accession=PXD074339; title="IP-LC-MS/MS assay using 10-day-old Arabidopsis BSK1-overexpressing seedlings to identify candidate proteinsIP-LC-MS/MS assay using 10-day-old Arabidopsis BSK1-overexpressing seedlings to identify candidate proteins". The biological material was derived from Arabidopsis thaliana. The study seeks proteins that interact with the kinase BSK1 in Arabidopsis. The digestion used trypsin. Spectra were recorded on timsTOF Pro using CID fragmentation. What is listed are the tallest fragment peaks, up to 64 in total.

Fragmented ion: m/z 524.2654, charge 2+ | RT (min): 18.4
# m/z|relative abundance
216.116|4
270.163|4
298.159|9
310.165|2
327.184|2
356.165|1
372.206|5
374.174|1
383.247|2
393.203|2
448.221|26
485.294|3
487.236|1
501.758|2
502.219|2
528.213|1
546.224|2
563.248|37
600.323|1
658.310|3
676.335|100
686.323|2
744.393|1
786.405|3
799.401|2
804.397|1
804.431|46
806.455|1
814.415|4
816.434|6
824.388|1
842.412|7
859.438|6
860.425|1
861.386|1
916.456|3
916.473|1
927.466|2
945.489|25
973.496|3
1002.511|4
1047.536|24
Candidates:
1. (+57.02)-WKIDGSER (highly likely, 85%)
Molecular formula: C45H70N14O15; Precursor mass error: +1.7 ppm; Explained intensity: 70%; Backbone bonds with an ion: 4 of 7; Observed mass: 1046.516 Da; Order taken from the database: G5-R8
What each peak is: 448.221 y4, 563.248 y5, 676.335 y6, 804.431 y7, 372.206 b2, 485.294 b3, 600.323 b4, 374.174 y3-17, 546.224 y5-17, 216.116 a1, 1047.536 parent